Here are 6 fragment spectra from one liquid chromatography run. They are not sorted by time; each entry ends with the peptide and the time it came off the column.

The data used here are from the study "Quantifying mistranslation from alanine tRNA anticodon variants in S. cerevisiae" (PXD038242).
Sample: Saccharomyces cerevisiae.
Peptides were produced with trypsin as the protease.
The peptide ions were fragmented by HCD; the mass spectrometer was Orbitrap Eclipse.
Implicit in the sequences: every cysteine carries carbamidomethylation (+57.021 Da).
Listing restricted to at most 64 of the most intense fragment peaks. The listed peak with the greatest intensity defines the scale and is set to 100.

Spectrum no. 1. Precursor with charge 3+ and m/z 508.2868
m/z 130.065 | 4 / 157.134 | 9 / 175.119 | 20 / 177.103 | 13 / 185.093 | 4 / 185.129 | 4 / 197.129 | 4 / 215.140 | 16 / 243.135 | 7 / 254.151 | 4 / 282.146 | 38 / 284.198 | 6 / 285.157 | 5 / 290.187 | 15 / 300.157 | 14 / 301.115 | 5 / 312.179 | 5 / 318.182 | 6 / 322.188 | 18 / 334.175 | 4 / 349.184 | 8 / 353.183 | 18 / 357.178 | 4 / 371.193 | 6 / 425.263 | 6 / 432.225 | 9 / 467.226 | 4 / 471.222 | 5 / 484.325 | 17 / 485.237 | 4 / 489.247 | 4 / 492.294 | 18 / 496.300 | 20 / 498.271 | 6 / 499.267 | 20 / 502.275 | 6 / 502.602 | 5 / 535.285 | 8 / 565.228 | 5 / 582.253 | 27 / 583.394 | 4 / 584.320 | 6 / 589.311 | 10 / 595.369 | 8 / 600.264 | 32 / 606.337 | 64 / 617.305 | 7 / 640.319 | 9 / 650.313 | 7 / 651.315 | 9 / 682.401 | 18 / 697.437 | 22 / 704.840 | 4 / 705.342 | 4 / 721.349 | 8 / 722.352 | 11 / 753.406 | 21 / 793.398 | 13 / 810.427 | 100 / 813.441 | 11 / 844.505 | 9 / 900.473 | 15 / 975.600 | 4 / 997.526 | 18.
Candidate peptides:
* ELLK[+42.0106]PSMSVALHR, secure, 99%
Interpreted peaks:
m/z 130.065 | 4 (unassigned) / 157.134 | 9 (unassigned) / 175.119 | 20 (y1) / 177.103 | 13 (unassigned) / 185.093 | 4 (unassigned) / 185.129 | 4 (unassigned) / 197.129 | 4 (unassigned) / 215.140 | 16 (a2) / 243.135 | 7 (b2) / 254.151 | 4 (unassigned) / 282.146 | 38 (unassigned) / 284.198 | 6 (int VAL) / 285.157 | 5 (unassigned) / 290.187 | 15 (unassigned) / 300.157 | 14 (unassigned) / 301.115 | 5 (unassigned) / 312.179 | 5 (y2) / 318.182 | 6 (unassigned) / 322.188 | 18 (int ALH) / 334.175 | 4 (unassigned) / 349.184 | 8 (unassigned) / 353.183 | 18 (unassigned) / 357.178 | 4 (unassigned) / 371.193 | 6 (unassigned) / 425.263 | 6 (y3) / 432.225 | 9 (unassigned) / 467.226 | 4 (unassigned) / 471.222 | 5 (unassigned) / 484.325 | 17 (unassigned) / 485.237 | 4 (unassigned) / 489.247 | 4 (unassigned) / 492.294 | 18 (unassigned) / 496.300 | 20 (y4) / 498.271 | 6 (unassigned) / 499.267 | 20 (y9++) / 502.275 | 6 (unassigned) / 502.602 | 5 (unassigned) / 535.285 | 8 (unassigned) / 565.228 | 5 (unassigned) / 582.253 | 27 (unassigned) / 583.394 | 4 (unassigned) / 584.320 | 6 (y10++) / 589.311 | 10 (unassigned) / 595.369 | 8 (y5) / 600.264 | 32 (unassigned) / 606.337 | 64 (b11++) / 617.305 | 7 (unassigned) / 640.319 | 9 (unassigned) / 650.313 | 7 (unassigned) / 651.315 | 9 (unassigned) / 682.401 | 18 (y6) / 697.437 | 22 (unassigned) / 704.840 | 4 (unassigned) / 705.342 | 4 (unassigned) / 721.349 | 8 (unassigned) / 722.352 | 11 (unassigned) / 753.406 | 21 (unassigned) / 793.398 | 13 (unassigned) / 810.427 | 100 (unassigned) / 813.441 | 11 (y7) / 844.505 | 9 (unassigned) / 900.473 | 15 (y8) / 975.600 | 4 (unassigned) / 997.526 | 18 (y9).
RT: 55.5 min

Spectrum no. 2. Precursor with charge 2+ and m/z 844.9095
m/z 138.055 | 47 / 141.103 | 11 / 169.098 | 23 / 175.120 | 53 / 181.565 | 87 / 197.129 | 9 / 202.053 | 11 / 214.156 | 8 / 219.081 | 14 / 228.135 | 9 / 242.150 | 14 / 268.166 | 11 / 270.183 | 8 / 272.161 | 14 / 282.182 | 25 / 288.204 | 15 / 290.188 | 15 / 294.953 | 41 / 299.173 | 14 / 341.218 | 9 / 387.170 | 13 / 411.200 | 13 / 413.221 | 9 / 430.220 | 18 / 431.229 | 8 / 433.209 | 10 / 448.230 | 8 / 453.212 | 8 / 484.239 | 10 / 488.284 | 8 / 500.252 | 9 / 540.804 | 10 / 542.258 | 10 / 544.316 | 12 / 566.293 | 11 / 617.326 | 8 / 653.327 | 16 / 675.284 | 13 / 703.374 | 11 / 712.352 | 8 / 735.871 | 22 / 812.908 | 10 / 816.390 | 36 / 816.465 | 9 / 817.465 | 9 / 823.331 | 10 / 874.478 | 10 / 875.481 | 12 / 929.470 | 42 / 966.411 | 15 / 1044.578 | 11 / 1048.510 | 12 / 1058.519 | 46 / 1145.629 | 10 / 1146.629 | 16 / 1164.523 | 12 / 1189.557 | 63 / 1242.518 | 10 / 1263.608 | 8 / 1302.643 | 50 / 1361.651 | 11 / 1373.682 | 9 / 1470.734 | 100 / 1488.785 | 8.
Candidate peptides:
* AM[+15.9949]PALMELYSIYDR, secure, 99%
Interpreted peaks:
m/z 138.055 | 47 (unassigned) / 141.103 | 11 (int PA-CO) / 169.098 | 23 (int PA) / 175.120 | 53 (y1) / 181.565 | 87 (unassigned) / 197.129 | 9 (unassigned) / 202.053 | 11 (unassigned) / 214.156 | 8 (unassigned) / 219.081 | 14 (b2) / 228.135 | 9 (unassigned) / 242.150 | 14 (unassigned) / 268.166 | 11 (unassigned) / 270.183 | 8 (unassigned) / 272.161 | 14 (unassigned) / 282.182 | 25 (int PAL) / 288.204 | 15 (unassigned) / 290.188 | 15 (unassigned) / 294.953 | 41 (unassigned) / 299.173 | 14 (unassigned) / 341.218 | 9 (unassigned) / 387.170 | 13 (b4) / 411.200 | 13 (unassigned) / 413.221 | 9 (int PALM) / 430.220 | 18 (unassigned) / 431.229 | 8 (unassigned) / 433.209 | 10 (unassigned) / 448.230 | 8 (unassigned) / 453.212 | 8 (y3) / 484.239 | 10 (unassigned) / 488.284 | 8 (unassigned) / 500.252 | 9 (b5) / 540.804 | 10 (unassigned) / 542.258 | 10 (unassigned) / 544.316 | 12 (unassigned) / 566.293 | 11 (y4) / 617.326 | 8 (unassigned) / 653.327 | 16 (y5) / 675.284 | 13 (unassigned) / 703.374 | 11 (unassigned) / 712.352 | 8 (unassigned) / 735.871 | 22 (y12++) / 812.908 | 10 (parent-CH4SO++) / 816.390 | 36 (y6) / 816.465 | 9 (unassigned) / 817.465 | 9 (unassigned) / 823.331 | 10 (unassigned) / 874.478 | 10 (unassigned) / 875.481 | 12 (unassigned) / 929.470 | 42 (y7) / 966.411 | 15 (unassigned) / 1044.578 | 11 (unassigned) / 1048.510 | 12 (unassigned) / 1058.519 | 46 (y8) / 1145.629 | 10 (unassigned) / 1146.629 | 16 (unassigned) / 1164.523 | 12 (unassigned) / 1189.557 | 63 (y9) / 1242.518 | 10 (unassigned) / 1263.608 | 8 (unassigned) / 1302.643 | 50 (y10) / 1361.651 | 11 (unassigned) / 1373.682 | 9 (y11) / 1470.734 | 100 (y12) / 1488.785 | 8 (unassigned).
RT: 78.7 min

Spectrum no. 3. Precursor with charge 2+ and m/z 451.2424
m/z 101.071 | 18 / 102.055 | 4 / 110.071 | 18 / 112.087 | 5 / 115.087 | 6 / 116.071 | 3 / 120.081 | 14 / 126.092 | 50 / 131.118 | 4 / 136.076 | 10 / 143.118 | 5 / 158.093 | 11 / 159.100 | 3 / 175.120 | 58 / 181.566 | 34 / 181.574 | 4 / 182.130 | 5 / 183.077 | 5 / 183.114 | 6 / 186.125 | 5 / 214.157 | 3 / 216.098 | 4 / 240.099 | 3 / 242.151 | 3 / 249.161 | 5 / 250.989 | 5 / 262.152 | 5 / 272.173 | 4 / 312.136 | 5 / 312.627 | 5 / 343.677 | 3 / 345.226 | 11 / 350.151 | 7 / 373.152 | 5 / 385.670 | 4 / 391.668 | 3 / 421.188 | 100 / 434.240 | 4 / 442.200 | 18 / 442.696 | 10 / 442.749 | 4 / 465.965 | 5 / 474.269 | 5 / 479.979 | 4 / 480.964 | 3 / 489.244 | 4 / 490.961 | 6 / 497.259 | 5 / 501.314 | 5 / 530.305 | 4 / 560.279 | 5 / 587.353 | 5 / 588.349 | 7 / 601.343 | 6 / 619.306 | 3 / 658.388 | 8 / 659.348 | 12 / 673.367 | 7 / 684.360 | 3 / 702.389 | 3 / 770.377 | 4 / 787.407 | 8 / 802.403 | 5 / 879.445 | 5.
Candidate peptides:
* NEAIEK[+42.0106]R, secure, 99%
Interpreted peaks:
m/z 101.071 | 18 (unassigned) / 102.055 | 4 (Imm-E) / 110.071 | 18 (unassigned) / 112.087 | 5 (Imm-R-NH3) / 115.087 | 6 (unassigned) / 116.071 | 3 (unassigned) / 120.081 | 14 (unassigned) / 126.092 | 50 (Imm-K(ac)-NH3) / 131.118 | 4 (unassigned) / 136.076 | 10 (unassigned) / 143.118 | 5 (Imm-K(ac)) / 158.093 | 11 (y1-NH3) / 159.100 | 3 (unassigned) / 175.120 | 58 (y1) / 181.566 | 34 (unassigned) / 181.574 | 4 (unassigned) / 182.130 | 5 (unassigned) / 183.077 | 5 (unassigned) / 183.114 | 6 (unassigned) / 186.125 | 5 (unassigned) / 214.157 | 3 (unassigned) / 216.098 | 4 (a2) / 240.099 | 3 (unassigned) / 242.151 | 3 (unassigned) / 249.161 | 5 (unassigned) / 250.989 | 5 (unassigned) / 262.152 | 5 (unassigned) / 272.173 | 4 (unassigned) / 312.136 | 5 (unassigned) / 312.627 | 5 (unassigned) / 343.677 | 3 (unassigned) / 345.226 | 11 (y2) / 350.151 | 7 (unassigned) / 373.152 | 5 (unassigned) / 385.670 | 4 (unassigned) / 391.668 | 3 (unassigned) / 421.188 | 100 (unassigned) / 434.240 | 4 (unassigned) / 442.200 | 18 (unassigned) / 442.696 | 10 (unassigned) / 442.749 | 4 (unassigned) / 465.965 | 5 (unassigned) / 474.269 | 5 (y3) / 479.979 | 4 (unassigned) / 480.964 | 3 (unassigned) / 489.244 | 4 (unassigned) / 490.961 | 6 (unassigned) / 497.259 | 5 (unassigned) / 501.314 | 5 (unassigned) / 530.305 | 4 (unassigned) / 560.279 | 5 (unassigned) / 587.353 | 5 (y4) / 588.349 | 7 (unassigned) / 601.343 | 6 (unassigned) / 619.306 | 3 (unassigned) / 658.388 | 8 (y5) / 659.348 | 12 (unassigned) / 673.367 | 7 (unassigned) / 684.360 | 3 (unassigned) / 702.389 | 3 (unassigned) / 770.377 | 4 (unassigned) / 787.407 | 8 (unassigned) / 802.403 | 5 (unassigned) / 879.445 | 5 (unassigned).
RT: 14.5 min

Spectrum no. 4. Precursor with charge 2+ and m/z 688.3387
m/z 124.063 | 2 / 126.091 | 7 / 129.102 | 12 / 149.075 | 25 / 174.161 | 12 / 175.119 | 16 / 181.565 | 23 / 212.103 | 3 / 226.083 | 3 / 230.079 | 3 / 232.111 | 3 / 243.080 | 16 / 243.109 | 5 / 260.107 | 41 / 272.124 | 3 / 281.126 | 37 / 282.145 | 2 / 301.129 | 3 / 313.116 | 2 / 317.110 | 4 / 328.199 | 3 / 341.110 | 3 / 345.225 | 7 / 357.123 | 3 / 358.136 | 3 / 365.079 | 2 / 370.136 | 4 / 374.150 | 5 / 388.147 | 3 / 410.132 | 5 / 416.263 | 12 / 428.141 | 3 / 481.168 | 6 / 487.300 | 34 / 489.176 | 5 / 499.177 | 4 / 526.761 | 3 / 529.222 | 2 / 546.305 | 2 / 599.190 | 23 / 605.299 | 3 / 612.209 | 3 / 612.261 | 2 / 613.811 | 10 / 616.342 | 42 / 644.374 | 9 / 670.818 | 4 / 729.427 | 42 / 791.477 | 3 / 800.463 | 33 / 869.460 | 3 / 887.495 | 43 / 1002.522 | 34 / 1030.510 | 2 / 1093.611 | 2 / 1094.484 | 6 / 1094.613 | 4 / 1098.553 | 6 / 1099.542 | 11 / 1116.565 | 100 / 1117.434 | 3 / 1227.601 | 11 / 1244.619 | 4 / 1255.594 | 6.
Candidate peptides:
* MQNDSALEAAK[+42.0106]R, secure, 99%
Interpreted peaks:
m/z 124.063 | 2 (unassigned) / 126.091 | 7 (Imm-K(ac)-NH3) / 129.102 | 12 (unassigned) / 149.075 | 25 (unassigned) / 174.161 | 12 (unassigned) / 175.119 | 16 (y1) / 181.565 | 23 (unassigned) / 212.103 | 3 (unassigned) / 226.083 | 3 (unassigned) / 230.079 | 3 (int ND) / 232.111 | 3 (a2) / 243.080 | 16 (b2-NH3) / 243.109 | 5 (int QN) / 260.107 | 41 (b2) / 272.124 | 3 (int EAA) / 281.126 | 37 (unassigned) / 282.145 | 2 (unassigned) / 301.129 | 3 (unassigned) / 313.116 | 2 (unassigned) / 317.110 | 4 (int NDS) / 328.199 | 3 (y2-NH3) / 341.110 | 3 (unassigned) / 345.225 | 7 (y2) / 357.123 | 3 (b3-NH3) / 358.136 | 3 (int QND) / 365.079 | 2 (unassigned) / 370.136 | 4 (unassigned) / 374.150 | 5 (b3) / 388.147 | 3 (int NDSA) / 410.132 | 5 (unassigned) / 416.263 | 12 (y3) / 428.141 | 3 (unassigned) / 481.168 | 6 (unassigned) / 487.300 | 34 (y4) / 489.176 | 5 (b4) / 499.177 | 4 (unassigned) / 526.761 | 3 (unassigned) / 529.222 | 2 (unassigned) / 546.305 | 2 (unassigned) / 599.190 | 23 (unassigned) / 605.299 | 3 (unassigned) / 612.209 | 3 (unassigned) / 612.261 | 2 (unassigned) / 613.811 | 10 (y11-H2O++) / 616.342 | 42 (y5) / 644.374 | 9 (unassigned) / 670.818 | 4 (unassigned) / 729.427 | 42 (y6) / 791.477 | 3 (unassigned) / 800.463 | 33 (y7) / 869.460 | 3 (unassigned) / 887.495 | 43 (y8) / 1002.522 | 34 (y9) / 1030.510 | 2 (unassigned) / 1093.611 | 2 (unassigned) / 1094.484 | 6 (unassigned) / 1094.613 | 4 (unassigned) / 1098.553 | 6 (y10-H2O) / 1099.542 | 11 (y10-NH3) / 1116.565 | 100 (y10) / 1117.434 | 3 (unassigned) / 1227.601 | 11 (y11-NH3) / 1244.619 | 4 (y11) / 1255.594 | 6 (unassigned).
RT: 29.4 min

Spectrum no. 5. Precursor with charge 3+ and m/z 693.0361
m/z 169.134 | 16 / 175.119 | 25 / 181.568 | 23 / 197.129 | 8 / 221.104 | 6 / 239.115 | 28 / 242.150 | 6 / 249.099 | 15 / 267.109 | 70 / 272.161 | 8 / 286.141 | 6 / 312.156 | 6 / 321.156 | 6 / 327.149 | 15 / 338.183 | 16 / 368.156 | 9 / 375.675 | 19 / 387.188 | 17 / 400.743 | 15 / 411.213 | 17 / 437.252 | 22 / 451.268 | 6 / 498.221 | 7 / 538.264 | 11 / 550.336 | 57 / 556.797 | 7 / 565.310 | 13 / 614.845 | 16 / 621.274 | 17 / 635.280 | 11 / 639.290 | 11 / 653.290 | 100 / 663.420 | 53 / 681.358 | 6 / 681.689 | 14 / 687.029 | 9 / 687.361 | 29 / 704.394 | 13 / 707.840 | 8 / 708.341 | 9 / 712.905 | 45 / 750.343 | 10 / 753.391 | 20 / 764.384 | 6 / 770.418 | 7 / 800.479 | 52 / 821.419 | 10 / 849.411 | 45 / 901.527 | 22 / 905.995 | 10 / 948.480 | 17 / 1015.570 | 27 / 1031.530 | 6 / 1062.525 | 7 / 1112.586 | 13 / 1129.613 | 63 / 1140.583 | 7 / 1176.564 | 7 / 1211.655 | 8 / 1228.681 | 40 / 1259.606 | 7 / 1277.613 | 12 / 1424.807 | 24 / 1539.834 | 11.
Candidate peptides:
* HETK[+42.0106]DPVVNNTHIIVYR, secure, 99%
Interpreted peaks:
m/z 169.134 | 16 (int PV-CO) / 175.119 | 25 (y1) / 181.568 | 23 (unassigned) / 197.129 | 8 (int PV) / 221.104 | 6 (unassigned) / 239.115 | 28 (a2) / 242.150 | 6 (unassigned) / 249.099 | 15 (b2-H2O) / 267.109 | 70 (b2) / 272.161 | 8 (int TK[+42.0106]) / 286.141 | 6 (int K[+42.0106]D) / 312.156 | 6 (int DPV) / 321.156 | 6 (y2-NH3) / 327.149 | 15 (b5++) / 338.183 | 16 (y2) / 368.156 | 9 (b3) / 375.675 | 19 (b6++) / 387.188 | 17 (int TK[+42.0106]D) / 400.743 | 15 (y6++) / 411.213 | 17 (unassigned) / 437.252 | 22 (y3) / 451.268 | 6 (y7++) / 498.221 | 7 (unassigned) / 538.264 | 11 (b4) / 550.336 | 57 (y4) / 556.797 | 7 (y9-NH3++) / 565.310 | 13 (y9++) / 614.845 | 16 (y10++) / 621.274 | 17 (unassigned) / 635.280 | 11 (b5-H2O) / 639.290 | 11 (unassigned) / 653.290 | 100 (b5) / 663.420 | 53 (y5) / 681.358 | 6 (unassigned) / 681.689 | 14 (unassigned) / 687.029 | 9 (parent-H2O+++) / 687.361 | 29 (parent-NH3+++) / 704.394 | 13 (y12-NH3++) / 707.840 | 8 (b12++) / 708.341 | 9 (b12++ 13C) / 712.905 | 45 (y12++) / 750.343 | 10 (b6) / 753.391 | 20 (unassigned) / 764.384 | 6 (b13++) / 770.418 | 7 (y13++) / 800.479 | 52 (y6) / 821.419 | 10 (a7) / 849.411 | 45 (b7) / 901.527 | 22 (y7) / 905.995 | 10 (y15++) / 948.480 | 17 (b8) / 1015.570 | 27 (y8) / 1031.530 | 6 (unassigned) / 1062.525 | 7 (b9) / 1112.586 | 13 (y9-NH3) / 1129.613 | 63 (y9) / 1140.583 | 7 (unassigned) / 1176.564 | 7 (b10) / 1211.655 | 8 (y10-NH3) / 1228.681 | 40 (y10) / 1259.606 | 7 (b11-H2O) / 1277.613 | 12 (b11) / 1424.807 | 24 (y12) / 1539.834 | 11 (y13).
RT: 41.4 min

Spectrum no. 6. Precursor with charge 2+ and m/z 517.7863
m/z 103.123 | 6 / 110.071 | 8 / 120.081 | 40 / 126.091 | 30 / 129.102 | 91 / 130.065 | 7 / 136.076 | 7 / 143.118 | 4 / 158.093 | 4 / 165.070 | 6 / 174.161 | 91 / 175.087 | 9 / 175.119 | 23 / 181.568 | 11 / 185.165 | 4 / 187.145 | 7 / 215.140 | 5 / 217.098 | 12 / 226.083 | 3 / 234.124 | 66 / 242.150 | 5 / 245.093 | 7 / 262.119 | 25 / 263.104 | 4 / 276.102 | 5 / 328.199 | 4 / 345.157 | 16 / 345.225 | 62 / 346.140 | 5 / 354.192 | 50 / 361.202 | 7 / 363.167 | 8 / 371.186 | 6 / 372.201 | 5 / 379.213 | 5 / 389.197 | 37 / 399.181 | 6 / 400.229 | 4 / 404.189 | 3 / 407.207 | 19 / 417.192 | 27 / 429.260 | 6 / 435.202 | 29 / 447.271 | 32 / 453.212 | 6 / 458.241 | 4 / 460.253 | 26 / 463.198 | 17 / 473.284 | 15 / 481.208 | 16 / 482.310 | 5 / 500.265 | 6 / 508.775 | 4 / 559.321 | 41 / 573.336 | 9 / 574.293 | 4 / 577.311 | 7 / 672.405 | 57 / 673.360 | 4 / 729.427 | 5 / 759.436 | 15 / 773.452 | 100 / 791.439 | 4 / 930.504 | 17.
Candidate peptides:
* NFTLVDK[+42.0106]R, secure, 99%
Interpreted peaks:
m/z 103.123 | 6 (unassigned) / 110.071 | 8 (unassigned) / 120.081 | 40 (Imm-F) / 126.091 | 30 (Imm-K(ac)-NH3) / 129.102 | 91 (unassigned) / 130.065 | 7 (unassigned) / 136.076 | 7 (unassigned) / 143.118 | 4 (Imm-K(ac)) / 158.093 | 4 (y1-NH3) / 165.070 | 6 (unassigned) / 174.161 | 91 (unassigned) / 175.087 | 9 (unassigned) / 175.119 | 23 (y1) / 181.568 | 11 (unassigned) / 185.165 | 4 (unassigned) / 187.145 | 7 (int TL-CO) / 215.140 | 5 (int TL) / 217.098 | 12 (unassigned) / 226.083 | 3 (unassigned) / 234.124 | 66 (a2) / 242.150 | 5 (unassigned) / 245.093 | 7 (b2-NH3) / 262.119 | 25 (b2) / 263.104 | 4 (unassigned) / 276.102 | 5 (unassigned) / 328.199 | 4 (y2-NH3) / 345.157 | 16 (b3-H2O) / 345.225 | 62 (y2) / 346.140 | 5 (b3-NH3) / 354.192 | 50 (unassigned) / 361.202 | 7 (unassigned) / 363.167 | 8 (b3) / 371.186 | 6 (unassigned) / 372.201 | 5 (unassigned) / 379.213 | 5 (unassigned) / 389.197 | 37 (unassigned) / 399.181 | 6 (unassigned) / 400.229 | 4 (unassigned) / 404.189 | 3 (unassigned) / 407.207 | 19 (unassigned) / 417.192 | 27 (unassigned) / 429.260 | 6 (unassigned) / 435.202 | 29 (unassigned) / 447.271 | 32 (unassigned) / 453.212 | 6 (unassigned) / 458.241 | 4 (b4-H2O) / 460.253 | 26 (y3) / 463.198 | 17 (unassigned) / 473.284 | 15 (unassigned) / 481.208 | 16 (unassigned) / 482.310 | 5 (unassigned) / 500.265 | 6 (unassigned) / 508.775 | 4 (unassigned) / 559.321 | 41 (y4) / 573.336 | 9 (unassigned) / 574.293 | 4 (unassigned) / 577.311 | 7 (unassigned) / 672.405 | 57 (y5) / 673.360 | 4 (unassigned) / 729.427 | 5 (unassigned) / 759.436 | 15 (unassigned) / 773.452 | 100 (y6) / 791.439 | 4 (unassigned) / 930.504 | 17 (unassigned).
RT: 45.2 min